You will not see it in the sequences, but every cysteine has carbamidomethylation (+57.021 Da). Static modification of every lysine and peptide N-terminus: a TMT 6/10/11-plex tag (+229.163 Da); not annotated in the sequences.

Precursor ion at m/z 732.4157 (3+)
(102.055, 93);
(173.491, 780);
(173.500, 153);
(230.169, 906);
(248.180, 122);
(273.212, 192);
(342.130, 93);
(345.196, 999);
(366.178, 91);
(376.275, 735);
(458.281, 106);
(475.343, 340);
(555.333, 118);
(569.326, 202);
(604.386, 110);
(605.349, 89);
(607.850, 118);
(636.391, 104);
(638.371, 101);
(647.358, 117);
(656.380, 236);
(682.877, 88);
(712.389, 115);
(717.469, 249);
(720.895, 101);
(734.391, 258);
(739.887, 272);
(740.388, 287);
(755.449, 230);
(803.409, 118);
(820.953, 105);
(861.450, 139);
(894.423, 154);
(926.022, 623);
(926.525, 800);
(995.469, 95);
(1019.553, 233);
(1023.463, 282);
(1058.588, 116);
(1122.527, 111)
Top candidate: DPITVPERPEDLEVK, probability 99%
Molecular formula: C92[13C]8H165N21[15N]2O31
Theoretical neutral mass: 2194.2251 Da
Precursor error: +0.1 ppm
Matched intensity: 68%
Backbone bonds with an ion: 10 of 14
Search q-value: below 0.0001
Neutral mass: 2194.225 Da
Stretches of unproven order: P2-I3, P6-E7, P9-D11
Peak identities: 102.06 immonium E; 230.17 intact tag; 342.13 internal PED; 345.20 b1; 376.28 y1; 475.34 y2; 555.33 b3; 569.33 b8 2+; 604.39 y3; 607.85 y8 2+; 638.37 b4-H2O; 656.38 b4; 712.39 y10-NH3 2+; 717.47 y4; 720.90 y10 2+; 739.89 b11 2+; 740.39 b11 2+ isotope; 755.45 b5; 820.95 y12 2+; 926.02 y14 2+; 926.53 y14 2+ isotope; 1058.59 y7
Likely co-fragmented peptide: VEFECEVSEEGAQVK (3+, m/z 733.37): 458.28 b2; 605.35 b3; 734.39 b4; 894.42 b5; 1023.46 b6; 1122.53 b7

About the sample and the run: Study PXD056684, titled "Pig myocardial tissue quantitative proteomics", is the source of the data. The sample analysed here came from Sus scrofa domesticus. The sample was digested using trypsin. Data were collected with HCD fragmentation on Orbitrap Fusion.